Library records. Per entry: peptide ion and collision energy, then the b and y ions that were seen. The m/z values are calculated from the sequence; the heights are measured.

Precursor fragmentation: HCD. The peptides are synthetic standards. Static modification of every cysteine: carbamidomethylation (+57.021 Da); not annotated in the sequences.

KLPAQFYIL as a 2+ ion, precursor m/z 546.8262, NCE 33
132.102: 51 = y(1)
242.186: 11 = b(2)
245.186: 65 = y(2)
269.671: 4 = b(5) 2+
339.239: 4 = b(3)
343.205: 10 = b(6) 2+
410.276: 4 = b(4)
538.335: 37 = b(5)
685.403: 72 = b(6)
848.466: 100 = b(7)
851.466: 8 = y(7)
961.551: 31 = b(8)

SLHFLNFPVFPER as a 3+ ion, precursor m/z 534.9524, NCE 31
175.119: 17 = y(1)
201.111: 5 = y(3) 2+
274.645: 8 = y(4) 2+
304.162: 3 = y(2)
338.182: 11 = b(3)
356.692: 3 = b(6) 2+
372.706: 32 = y(6) 2+
401.214: 52 = y(3)
430.227: 4 = b(7) 2+
446.240: 2 = y(7) 2+
478.753: 9 = b(8) 2+
485.251: 12 = b(4)
548.283: 100 = y(4)
598.335: 7 = b(5)
647.351: 50 = y(5)
712.378: 26 = b(6)
744.404: 84 = y(6)
859.446: 48 = b(7)
891.472: 1 = y(7)
1055.567: 4 = b(9)

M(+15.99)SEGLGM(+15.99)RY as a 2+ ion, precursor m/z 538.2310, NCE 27
182.081: 3 = y(1)
235.075: 58 = b(2)
328.165: 3 = y(5) 2+
338.182: 8 = y(2)
356.676: 3 = y(6) 2+
364.117: 36 = b(3)
421.139: 13 = b(4)
421.197: 3 = y(7) 2+
447.694: 10 = b(8) 2+
464.713: 2 = y(8) 2+
485.218: 10 = y(3)
534.223: 9 = b(5)
542.239: 100 = y(4)
655.323: 18 = y(5)
712.345: 69 = y(6)
841.387: 34 = y(7)
928.419: 18 = y(8)

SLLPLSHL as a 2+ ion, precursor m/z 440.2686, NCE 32
132.102: 1 = y(1)
201.123: 81 = b(2)
269.161: 40 = y(2)
283.668: 43 = y(5) 2+
314.207: 6 = b(3)
340.211: 4 = y(6) 2+
356.193: 40 = y(3)
469.277: 17 = y(4)
566.330: 100 = y(5)
679.414: 26 = y(6)

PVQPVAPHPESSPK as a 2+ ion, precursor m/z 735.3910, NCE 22
197.128: 6 = b(2)
325.187: 70 = b(3)
422.240: 2 = b(4)
521.308: 4 = b(5)
573.301: 11 = y(11) 2+
592.345: 14 = b(6)
637.330: 31 = y(12) 2+
644.325: 5 = y(6)
686.865: 2 = y(13) 2+
826.457: 2 = b(8)
878.437: 24 = y(8)
949.474: 10 = y(9)
1048.542: 2 = y(10)
1145.595: 100 = y(11)
1273.654: 4 = y(12)

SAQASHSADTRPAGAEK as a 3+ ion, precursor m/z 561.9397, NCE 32
147.113: 13 = y(1)
159.076: 20 = b(2)
276.155: 2 = y(2)
287.135: 3 = b(3)
415.230: 100 = y(8) 2+
472.743: 3 = y(9) 2+
508.262: 3 = y(10) 2+
551.778: 13 = y(11) 2+
572.304: 7 = y(6)
620.307: 18 = y(12) 2+
663.823: 25 = y(13) 2+
699.342: 31 = y(14) 2+
740.332: 2 = b(8)
763.371: 3 = y(15) 2+
769.353: 5 = b(16) 2+
829.453: 14 = y(8)
855.359: 10 = b(9)
944.480: 4 = y(9)
1015.517: 3 = y(10)
1102.549: 9 = y(11)

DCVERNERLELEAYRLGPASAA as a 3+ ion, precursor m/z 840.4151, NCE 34
161.092: 47 = y(2)
248.124: 16 = y(3)
276.065: 100 = b(2)
375.133: 16 = b(3)
416.214: 22 = y(5)
473.235: 16 = y(6)
504.176: 3 = b(4)
530.235: 53 = b(8) 2+
586.777: 6 = b(9) 2+
651.299: 59 = b(10) 2+
660.277: 12 = b(5)
707.841: 12 = b(11) 2+
742.421: 9 = y(8)
772.362: 56 = b(12) 2+
774.320: 3 = b(6)
807.881: 37 = b(13) 2+
873.463: 9 = y(16) 2+
889.412: 12 = b(14) 2+
903.362: 19 = b(7)
905.484: 19 = y(9)
930.484: 19 = y(17) 2+
976.521: 34 = y(10)
1105.564: 28 = y(11)
1172.548: 12 = b(9)
1218.648: 19 = y(12)
1347.690: 6 = y(13)

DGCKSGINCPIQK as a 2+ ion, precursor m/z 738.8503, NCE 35
147.113: 59 = y(1)
173.056: 12 = b(2)
275.171: 48 = y(2)
333.086: 64 = b(3)
388.255: 9 = y(3)
416.685: 10 = b(8) 2+
461.181: 9 = b(4)
485.308: 100 = y(4)
496.700: 18 = b(9) 2+
548.213: 22 = b(5)
572.811: 19 = y(10) 2+
605.235: 15 = b(6)
645.339: 29 = y(5)
652.826: 8 = y(11) 2+
681.337: 33 = y(12) 2+
718.319: 21 = b(7)
759.382: 38 = y(6)
832.362: 19 = b(8)
872.466: 9 = y(7)
929.487: 45 = y(8)
992.392: 26 = b(9)
1016.519: 78 = y(9)
1144.614: 16 = y(10)
1202.529: 11 = b(11)

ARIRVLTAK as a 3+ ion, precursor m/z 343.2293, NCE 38
147.113: 35 = y(1)
218.150: 10 = y(2)
228.146: 20 = b(2)
249.169: 100 = b(4) 2+
298.703: 20 = b(5) 2+
319.198: 6 = y(3)
355.245: 19 = b(6) 2+
405.769: 18 = b(7) 2+
432.282: 3 = y(4)
497.331: 3 = b(4)
596.399: 3 = b(5)
709.483: 4 = b(6)
810.531: 4 = b(7)